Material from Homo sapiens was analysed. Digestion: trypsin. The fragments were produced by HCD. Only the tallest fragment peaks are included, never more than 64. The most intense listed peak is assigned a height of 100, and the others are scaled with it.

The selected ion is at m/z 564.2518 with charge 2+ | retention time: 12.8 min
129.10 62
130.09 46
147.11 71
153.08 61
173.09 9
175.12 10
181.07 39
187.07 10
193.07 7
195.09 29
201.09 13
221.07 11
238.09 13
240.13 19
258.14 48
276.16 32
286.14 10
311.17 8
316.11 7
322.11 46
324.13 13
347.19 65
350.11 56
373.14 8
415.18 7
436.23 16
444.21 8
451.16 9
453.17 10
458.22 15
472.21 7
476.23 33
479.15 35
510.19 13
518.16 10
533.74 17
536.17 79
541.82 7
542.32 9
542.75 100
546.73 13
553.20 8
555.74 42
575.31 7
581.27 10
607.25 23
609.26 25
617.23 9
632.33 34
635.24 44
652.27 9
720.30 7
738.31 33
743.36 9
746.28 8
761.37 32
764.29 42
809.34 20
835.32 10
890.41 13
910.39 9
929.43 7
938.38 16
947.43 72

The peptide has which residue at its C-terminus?
That is lysine (K).

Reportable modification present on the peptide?
Yep: carbamylation on the N-terminus.

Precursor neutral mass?
Neutral mass = 2 × (m/z − 1.00728) = 1126.489 Da.

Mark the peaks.
147.11 -> y1+ +K; 276.16 -> y2+ +E; 347.19 -> y3+ +A; 476.23 -> y4+ +E; 575.31 -> y5+ +V; 632.33 -> y6+ +G; 761.37 -> y7+ +E; 890.41 -> y8+ +E; 947.43 -> y9+ +G; 181.07 -> b1+ +[+43.0058]-H; 238.09 -> b2+ +G; 553.20 -> b5+ +EEG; 652.27 -> b6+ +V; 129.10 -> y1-H2O+; 130.09 -> y1-NH3+; 258.14 -> y2-H2O+; 458.22 -> y4-H2O+; 743.36 -> y7-H2O+; 929.43 -> y9-H2O+; 153.08 -> a1+; 555.74 -> precursor-NH3++; 173.09 -> int(EA-CO); 187.07 -> int(GE); 201.09 -> int(EA); 286.14 -> int(EGV); 316.11 -> int(GEE); 373.14 -> int(GEEG); 415.18 -> int(EEGV)

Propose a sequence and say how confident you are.
1. [+43.0058]-HGEEGVEAEK (confident)

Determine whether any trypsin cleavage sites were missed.
There are none.